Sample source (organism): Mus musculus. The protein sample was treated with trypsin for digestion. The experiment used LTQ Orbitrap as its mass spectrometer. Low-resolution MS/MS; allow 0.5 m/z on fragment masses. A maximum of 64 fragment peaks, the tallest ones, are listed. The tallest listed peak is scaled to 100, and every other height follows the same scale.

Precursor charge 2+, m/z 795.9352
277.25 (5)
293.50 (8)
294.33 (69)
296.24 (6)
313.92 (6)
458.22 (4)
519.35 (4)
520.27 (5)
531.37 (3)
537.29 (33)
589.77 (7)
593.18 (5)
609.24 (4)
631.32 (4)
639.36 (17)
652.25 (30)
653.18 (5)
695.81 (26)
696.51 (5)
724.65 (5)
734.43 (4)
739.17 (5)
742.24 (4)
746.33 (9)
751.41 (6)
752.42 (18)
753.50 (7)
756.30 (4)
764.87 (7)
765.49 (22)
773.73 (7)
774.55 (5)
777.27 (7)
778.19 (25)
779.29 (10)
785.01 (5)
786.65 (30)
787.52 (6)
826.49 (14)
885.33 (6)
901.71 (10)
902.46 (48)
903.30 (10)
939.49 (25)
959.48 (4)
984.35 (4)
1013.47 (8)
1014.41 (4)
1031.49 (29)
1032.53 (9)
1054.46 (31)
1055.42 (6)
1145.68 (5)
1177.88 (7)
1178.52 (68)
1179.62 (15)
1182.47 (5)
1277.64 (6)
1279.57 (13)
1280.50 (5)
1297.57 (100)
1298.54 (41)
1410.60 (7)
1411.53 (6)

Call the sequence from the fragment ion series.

Precursor at m/z 795.9352 and 2+, hence neutral mass 1589.856 Da.

y ions, from the C-terminus, starting at water plus a proton (19.018):
y2 294.33: +275.31 = a gap consistent with C(+57.02) + D, or F + K/Q, or K/Q + M(+15.99)
y4 537.29: +242.96 = a gap consistent with D + K/Q, or E + N, or G + W, or R + S
y5 652.25: +114.96 = D
y6 765.49: +113.24 = L/I
y7 902.46: +136.97 = H
y8 1031.49: +129.03 = E
y9 1178.52: +147.03 = F
y10 1277.64: +99.12 = V
Step from the last y ion to MH+: 313.22 = a gap, not read here

b series, reading in from the N-terminus, initial value a proton (1.007):
b? 826.49: +825.48 = a gap, not read here
b? 939.49: +113.00 = L/I
b? 1054.46: +114.97 = D
b? 1182.47: +128.01 = K/Q
b? 1297.57: +115.10 = D
b? 1410.60: +113.03 = L/I
MH+ less water exceeds the last b ion by 162.25, corresponding to a gap, not read here

That gives (313.22 Da)VFEHLD(K/Q)DL(162.25 Da); these steps do not settle the rest. L stands for leucine or isoleucine, which have the same mass.

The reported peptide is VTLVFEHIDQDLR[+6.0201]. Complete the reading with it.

Gap 313.22 -> VTL (313.200)
Gap 162.25 -> R[+6.0201] (162.121)
Total: 1589.851 Da calculated, 1589.856 Da from the precursor.

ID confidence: 99%
Identified fragments: y2-NH3 = 277.25; y2 = 294.33; b3-H2O = 296.24; y4-H2O = 519.35; y4-NH3 = 520.27; y4 = 537.29; y9^2 = 589.77; y10^2 = 639.36; y5 = 652.25; y5 iso1 = 653.18; y11^2 = 695.81; y12^2 = 746.33; y6 = 765.49; b7 = 826.49; y7-NH3 = 885.33; y7 = 902.46; y7 iso1 = 903.30; b8 = 939.49; y8-H2O = 1013.47; y8 = 1031.49; y8 iso1 = 1032.53; b9 = 1054.46; b9 iso1 = 1055.42; y9 = 1178.52; y9 iso1 = 1179.62; b10 = 1182.47; y10 = 1277.64; b11-H2O = 1279.57; b11 = 1297.57; b11 iso1 = 1298.54; b12 = 1410.60; b12 iso1 = 1411.53